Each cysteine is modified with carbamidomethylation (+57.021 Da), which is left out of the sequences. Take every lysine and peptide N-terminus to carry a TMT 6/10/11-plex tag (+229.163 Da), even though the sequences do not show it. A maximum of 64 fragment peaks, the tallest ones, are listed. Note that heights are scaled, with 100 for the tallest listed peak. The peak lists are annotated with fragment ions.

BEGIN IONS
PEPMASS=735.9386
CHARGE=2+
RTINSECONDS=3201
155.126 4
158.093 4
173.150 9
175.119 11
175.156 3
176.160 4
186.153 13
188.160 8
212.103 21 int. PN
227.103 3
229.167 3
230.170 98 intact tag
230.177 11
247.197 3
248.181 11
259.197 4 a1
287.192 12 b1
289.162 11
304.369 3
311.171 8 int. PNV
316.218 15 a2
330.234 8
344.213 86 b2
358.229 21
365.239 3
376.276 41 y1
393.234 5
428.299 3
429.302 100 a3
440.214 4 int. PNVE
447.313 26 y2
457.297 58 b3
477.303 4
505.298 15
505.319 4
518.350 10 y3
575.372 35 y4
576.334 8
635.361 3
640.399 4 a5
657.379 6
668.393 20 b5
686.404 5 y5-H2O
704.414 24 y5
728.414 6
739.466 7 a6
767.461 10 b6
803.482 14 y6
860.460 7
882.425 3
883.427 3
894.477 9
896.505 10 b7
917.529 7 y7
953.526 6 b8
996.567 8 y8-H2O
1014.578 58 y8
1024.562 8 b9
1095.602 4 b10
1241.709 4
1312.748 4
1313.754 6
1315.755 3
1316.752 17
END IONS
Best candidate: GGIPNVEGAAK [99%]
Modifications: only the fixed ones | Elemental formula: C59[13C]8H113N15[15N]2O19 | Error: +1.3 ppm | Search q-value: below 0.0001 | From protein: Guanine nucleotide-binding protein-like 3 (GNL3, Q9BVP2) | Organism: Homo sapiens | Precursor neutral mass: 1469.863 Da | Stretches of unproven order: none

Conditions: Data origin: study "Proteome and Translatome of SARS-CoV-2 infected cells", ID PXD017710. organism=Homo sapiens. Sample conditions: run type: fraction series; material: cells; fraction: 4. The peptides result from digestion with trypsin. The mass spectrometer used was Q Exactive HF, with HCD as the fragmentation method.